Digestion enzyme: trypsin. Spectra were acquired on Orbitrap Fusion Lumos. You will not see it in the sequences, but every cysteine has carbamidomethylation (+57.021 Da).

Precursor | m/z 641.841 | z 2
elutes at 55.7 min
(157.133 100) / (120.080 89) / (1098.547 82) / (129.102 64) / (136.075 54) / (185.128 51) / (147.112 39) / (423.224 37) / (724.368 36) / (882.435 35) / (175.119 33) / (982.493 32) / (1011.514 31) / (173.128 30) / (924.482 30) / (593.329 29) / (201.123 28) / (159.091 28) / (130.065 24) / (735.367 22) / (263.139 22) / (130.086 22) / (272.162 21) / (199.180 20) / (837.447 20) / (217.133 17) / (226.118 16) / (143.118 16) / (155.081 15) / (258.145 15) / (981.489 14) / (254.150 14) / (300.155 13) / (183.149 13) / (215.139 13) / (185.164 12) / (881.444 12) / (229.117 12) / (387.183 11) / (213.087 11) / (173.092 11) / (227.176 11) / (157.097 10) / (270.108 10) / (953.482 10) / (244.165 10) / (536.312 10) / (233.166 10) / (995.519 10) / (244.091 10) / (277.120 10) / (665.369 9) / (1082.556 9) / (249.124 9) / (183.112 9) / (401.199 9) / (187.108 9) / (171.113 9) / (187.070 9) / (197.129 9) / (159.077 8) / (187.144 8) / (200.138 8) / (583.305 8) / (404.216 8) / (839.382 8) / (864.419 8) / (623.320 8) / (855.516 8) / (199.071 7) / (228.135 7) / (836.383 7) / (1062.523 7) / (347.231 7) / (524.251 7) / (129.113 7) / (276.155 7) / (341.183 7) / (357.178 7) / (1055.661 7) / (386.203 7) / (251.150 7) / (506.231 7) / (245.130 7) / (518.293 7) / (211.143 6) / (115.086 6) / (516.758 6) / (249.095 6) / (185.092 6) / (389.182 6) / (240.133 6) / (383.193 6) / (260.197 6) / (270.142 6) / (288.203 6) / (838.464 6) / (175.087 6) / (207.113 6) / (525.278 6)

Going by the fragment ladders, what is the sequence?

The precursor at m/z 641.841, charge 2+, has a neutral mass of 1281.667 Da.

y series, read from the C-terminus, starting from water plus a proton (19.018):
y1 147.112: +128.094 = K
y2 276.155: +129.043 = E
y3 423.224: +147.069 = F
y4 536.312: +113.088 = L/I
y5 593.329: +57.017 = G
y6 724.368: +131.039 = M
y7 837.447: +113.079 = L/I
y8 924.482: +87.035 = S
y9 1011.514: +87.032 = S
y10 1098.547: +87.033 = S
Difference between MH+ and the last y ion: 184.13 = a gap that fits A + L/I (order open)

Series: b; read from: N-terminus; start: a proton (1.007):
b2 185.128: +184.121 = a gap that fits A + L/I (order open)
b3 272.162: +87.034 = S

What the steps support is <184.121>SSSLMGLFEK; they leave the rest open. Mass does not tell L from I, so L stands for either.

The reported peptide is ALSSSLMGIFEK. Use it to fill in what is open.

Gap 184.121 -> AL (184.121)
Calculated mass 1281.664 Da; observed 1281.667 Da.

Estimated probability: 99%
What each peak is: [(120.080, "Imm-F"), (129.102, "y1-H2O+"), (130.086, "y1-NH3+"), (147.112, "y1+"), (157.133, "a2+"), (185.128, "b2+"), (244.165, "a3+"), (254.150, "b3-H2O+"), (258.145, "y2-H2O+"), (272.162, "b3+"), (276.155, "y2+"), (341.183, "b4-H2O+"), (389.182, "int SLMG"), (423.224, "y3+"), (518.293, "y4-H2O+"), (536.312, "y4+"), (593.329, "y5+"), (724.368, "y6+"), (837.447, "y7+"), (924.482, "y8+"), (1011.514, "y9+"), (1098.547, "y10+")]